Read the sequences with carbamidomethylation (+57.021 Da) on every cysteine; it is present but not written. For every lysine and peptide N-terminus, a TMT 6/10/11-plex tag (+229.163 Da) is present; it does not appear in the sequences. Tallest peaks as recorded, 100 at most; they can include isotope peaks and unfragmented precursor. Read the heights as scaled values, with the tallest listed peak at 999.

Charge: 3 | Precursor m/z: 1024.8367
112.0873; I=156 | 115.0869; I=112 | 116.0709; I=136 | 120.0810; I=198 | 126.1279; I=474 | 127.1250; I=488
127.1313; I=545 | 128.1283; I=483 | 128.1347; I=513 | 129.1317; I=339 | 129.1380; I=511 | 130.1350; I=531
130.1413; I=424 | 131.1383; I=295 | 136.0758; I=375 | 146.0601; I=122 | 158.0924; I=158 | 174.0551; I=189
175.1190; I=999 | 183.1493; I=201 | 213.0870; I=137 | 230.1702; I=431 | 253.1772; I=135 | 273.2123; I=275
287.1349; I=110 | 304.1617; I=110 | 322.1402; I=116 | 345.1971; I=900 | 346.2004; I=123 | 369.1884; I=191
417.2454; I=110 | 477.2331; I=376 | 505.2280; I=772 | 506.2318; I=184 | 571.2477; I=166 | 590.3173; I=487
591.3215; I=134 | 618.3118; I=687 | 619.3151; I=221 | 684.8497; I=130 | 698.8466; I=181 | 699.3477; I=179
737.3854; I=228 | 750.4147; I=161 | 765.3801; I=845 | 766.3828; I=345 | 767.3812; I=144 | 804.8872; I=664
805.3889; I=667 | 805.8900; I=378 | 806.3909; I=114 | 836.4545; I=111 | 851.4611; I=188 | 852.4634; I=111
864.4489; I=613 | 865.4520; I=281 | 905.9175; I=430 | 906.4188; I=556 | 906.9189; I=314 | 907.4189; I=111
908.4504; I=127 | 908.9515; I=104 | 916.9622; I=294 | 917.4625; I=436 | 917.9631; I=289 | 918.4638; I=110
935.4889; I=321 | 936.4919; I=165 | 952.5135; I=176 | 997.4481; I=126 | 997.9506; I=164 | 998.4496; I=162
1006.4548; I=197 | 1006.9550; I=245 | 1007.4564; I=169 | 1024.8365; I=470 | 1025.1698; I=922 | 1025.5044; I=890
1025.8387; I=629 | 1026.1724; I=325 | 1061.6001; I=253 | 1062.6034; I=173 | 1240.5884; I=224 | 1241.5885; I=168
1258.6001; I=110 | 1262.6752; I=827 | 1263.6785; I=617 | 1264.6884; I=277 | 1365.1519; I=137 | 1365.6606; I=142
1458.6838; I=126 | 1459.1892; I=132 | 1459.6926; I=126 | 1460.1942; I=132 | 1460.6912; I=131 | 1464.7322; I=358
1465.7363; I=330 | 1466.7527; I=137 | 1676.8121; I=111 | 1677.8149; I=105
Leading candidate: DCIFVAW[Trp->Kynurenin]DRPDSDGGSPITGYLIER 0.90
Modified residues: oxidation to kynurenine on W7 | Formula: C132[13C]4H207N34[15N]O44S | Error: +0.7 ppm | Cleavages seen: 16 of 24 | Precursor neutral mass: 3071.488 Da | Stretches of unproven order: W7-D8, P10-D11, S12-D13, G14-S16, P17-I18, G20-L22
Fragment ions: 175.1190 [y1+], 304.1617 [y2+], 417.2454 [y3+], 750.4147 [y6+], 851.4611 [y7+], 1061.6001 [y9+], 1262.6752 [y12+], 1464.7322 [y14+], 1676.8121 [y16+], 916.9622 [y17++], 345.1971 [b1+], 505.2280 [b2+], 618.3118 [b3+], 765.3801 [b4+], 864.4489 [b5+], 935.4889 [b6+], 1240.5884 [b8+], 698.8466 [b9++], 804.8872 [b11++], 905.9175 [b13++], 1006.4548 [b16++], 158.0924 [y1-NH3+], 287.1349 [y2-NH3+], 908.4504 [y17-NH3++], 997.4481 [b16-H2O++], 477.2331 [a2+], 590.3173 [a3+], 737.3854 [a4+], 836.4545 [a5+], 1024.8365 [p+++], 213.0870 [internal-PD], 322.1402 [internal-TGY], 369.1884 [internal-DRP], 112.0873 [immonium R-NH3], 120.0810 [immonium F], 136.0758 [immonium Y], 230.1702 [tag ion], 126.1279 [tag reporter], 127.1250 [tag reporter], 127.1313 [tag reporter], 128.1283 [tag reporter], 128.1347 [tag reporter], 129.1317 [tag reporter], 129.1380 [tag reporter], 130.1350 [tag reporter], 130.1413 [tag reporter], 131.1383 [tag reporter], 346.2004 [b1+ iso1], 506.2318 [b2+ iso1], 591.3215 [a3+ iso1], 619.3151 [b3+ iso1], 699.3477 [b9++ iso1], 766.3828 [b4+ iso1], 767.3812 [b4+ iso2], 805.3889 [b11++ iso1], 805.8900 [b11++ iso2], 806.3909 [b11++ iso3], 852.4634 [y7+ iso1], 865.4520 [b5+ iso1], 906.4188 [b13++ iso1], 906.9189 [b13++ iso2], 907.4189 [b13++ iso3], 908.9515 [y17-NH3++ iso1], 917.4625 [y17++ iso1], 917.9631 [y17++ iso2], 918.4638 [y17++ iso3], 936.4919 [b6+ iso1], 997.9506 [b16-H2O++ iso1], 998.4496 [b16-H2O++ iso2], 1006.9550 [b16++ iso1], 1007.4564 [b16++ iso2], 1025.1698 [p+++ iso1], 1025.5044 [p+++ iso2], 1025.8387 [p+++ iso3], 1062.6034 [y9+ iso1], 1241.5885 [b8+ iso1], 1263.6785 [y12+ iso1], 1264.6884 [y12+ iso2], 1465.7363 [y14+ iso1], 1677.8149 [y16+ iso1]

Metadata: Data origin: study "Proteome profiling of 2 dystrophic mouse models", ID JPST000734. The sample was taken from Mus musculus. Cleaved with trypsin. Instrument = Q Exactive; fragmentation = HCD.